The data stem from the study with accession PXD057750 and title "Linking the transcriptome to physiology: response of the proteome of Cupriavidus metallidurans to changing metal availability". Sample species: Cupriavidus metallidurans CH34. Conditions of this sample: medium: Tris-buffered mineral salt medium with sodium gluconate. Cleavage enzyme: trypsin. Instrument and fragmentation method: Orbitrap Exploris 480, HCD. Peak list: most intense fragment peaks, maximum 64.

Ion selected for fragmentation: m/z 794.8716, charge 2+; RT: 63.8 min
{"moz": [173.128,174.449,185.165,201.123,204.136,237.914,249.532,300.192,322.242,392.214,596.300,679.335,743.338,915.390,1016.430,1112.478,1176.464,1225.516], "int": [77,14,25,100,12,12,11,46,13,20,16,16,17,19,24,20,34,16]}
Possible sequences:
  TVVLC(+57.02)TGDM(+15.99)GFGSTK 0.99
Calculated mass: 1587.7273 Da
Mass error: +0.9 ppm
Bond coverage: 8 of 14
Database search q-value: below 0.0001
Source protein: Serine--tRNA ligase (serS, Q1LQJ5)
Taxon: Cupriavidus metallidurans
Observed mass: 1587.729 Da
Order not shown by the fragments: T1-V2, G7-D8, G10-F11, G12-K15
Assignments: [(392.214, "y4+"), (596.300, "y6+"), (743.338, "y7+"), (915.390, "y9+"), (1016.430, "y10+"), (1176.464, "y11+"), (201.123, "b2+"), (300.192, "b3+"), (173.128, "a2+")]